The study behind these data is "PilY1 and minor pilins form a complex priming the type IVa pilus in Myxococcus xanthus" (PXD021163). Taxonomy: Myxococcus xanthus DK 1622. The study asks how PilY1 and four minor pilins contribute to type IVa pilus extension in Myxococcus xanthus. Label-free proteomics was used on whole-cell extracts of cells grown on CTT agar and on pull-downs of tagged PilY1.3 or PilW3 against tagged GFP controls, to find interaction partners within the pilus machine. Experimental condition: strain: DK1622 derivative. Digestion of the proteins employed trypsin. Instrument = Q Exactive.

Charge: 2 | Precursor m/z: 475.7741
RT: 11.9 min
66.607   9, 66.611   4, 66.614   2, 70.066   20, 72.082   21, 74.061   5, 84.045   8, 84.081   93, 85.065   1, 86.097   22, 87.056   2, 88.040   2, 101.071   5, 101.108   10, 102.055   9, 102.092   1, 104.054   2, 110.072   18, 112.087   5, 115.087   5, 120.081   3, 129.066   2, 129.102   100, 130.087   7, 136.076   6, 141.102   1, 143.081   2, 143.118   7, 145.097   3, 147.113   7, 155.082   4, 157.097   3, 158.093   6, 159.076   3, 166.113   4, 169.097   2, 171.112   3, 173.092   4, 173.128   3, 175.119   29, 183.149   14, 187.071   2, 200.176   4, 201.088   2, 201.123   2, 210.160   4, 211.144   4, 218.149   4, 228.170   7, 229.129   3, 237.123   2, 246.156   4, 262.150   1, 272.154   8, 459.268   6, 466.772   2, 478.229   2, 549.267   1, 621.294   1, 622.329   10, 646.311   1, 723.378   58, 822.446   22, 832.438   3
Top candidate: KVTYNVAR
ID confidence: secure, 99%
Molecular formula: C42H71N13O12; Intensity explained: 50%; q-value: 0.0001; Source protein: GDP-mannose 4,6-dehydratase (gmd, Q1D1J6); Residues: 192-199; Protein's organism: Myxococcus xanthus; Measured neutral mass: 949.534 Da
Peak labels:
m/z 72.08: imm. V
m/z 74.06: imm. T
m/z 84.08: imm. K-17
m/z 87.06: imm. N
m/z 101.11: a1
m/z 112.09: imm. R-17
m/z 136.08: imm. Y
m/z 158.09: y1-17
m/z 175.12: y1
m/z 200.18: a2
m/z 210.16: b2-18
m/z 211.14: b2-17
m/z 228.17: b2
m/z 229.13: y2-17
m/z 246.16: y2
m/z 459.27: y4
m/z 466.77: parent-18^2+
m/z 478.23: int(VTYN)
m/z 622.33: y5
m/z 723.38: y6
m/z 822.45: y7